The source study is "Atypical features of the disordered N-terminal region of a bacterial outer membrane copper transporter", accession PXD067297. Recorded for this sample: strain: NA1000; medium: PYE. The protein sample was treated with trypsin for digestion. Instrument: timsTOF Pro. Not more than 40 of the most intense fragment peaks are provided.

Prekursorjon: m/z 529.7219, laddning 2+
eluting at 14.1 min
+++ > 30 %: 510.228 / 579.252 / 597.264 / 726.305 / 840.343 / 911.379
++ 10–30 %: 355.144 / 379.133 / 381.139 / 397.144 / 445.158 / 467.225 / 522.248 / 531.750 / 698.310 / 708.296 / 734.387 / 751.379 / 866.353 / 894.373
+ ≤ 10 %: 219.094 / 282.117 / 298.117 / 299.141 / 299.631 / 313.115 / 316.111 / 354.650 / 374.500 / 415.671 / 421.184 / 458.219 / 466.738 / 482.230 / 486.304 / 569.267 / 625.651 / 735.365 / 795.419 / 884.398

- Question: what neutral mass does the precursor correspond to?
  That works out to 1057.429 Da: (m/z − 1.00728) × 2.

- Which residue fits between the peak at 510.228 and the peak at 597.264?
  The observed gap, 87.036, agrees with the residue mass of serine (S), 87.032.

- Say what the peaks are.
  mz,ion
219.094,y2
282.117,b3
299.141,b6^2
316.111,y3-NH3
354.650,b7-H2O^2
379.133,b4-H2O
397.144,b4
445.158,y4-NH3
482.230,a5
510.228,b5
569.267,a6
579.252,b6-H2O
597.264,b6
698.310,a7
708.296,b7-H2O
726.305,b7
840.343,b8
894.373,b9-NH3
911.379,b9

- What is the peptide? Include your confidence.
  SHGDLSENAE
Match confidence: near certain, 99%

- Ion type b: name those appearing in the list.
  b3, b4, b5, b6, b7, b8 and b9.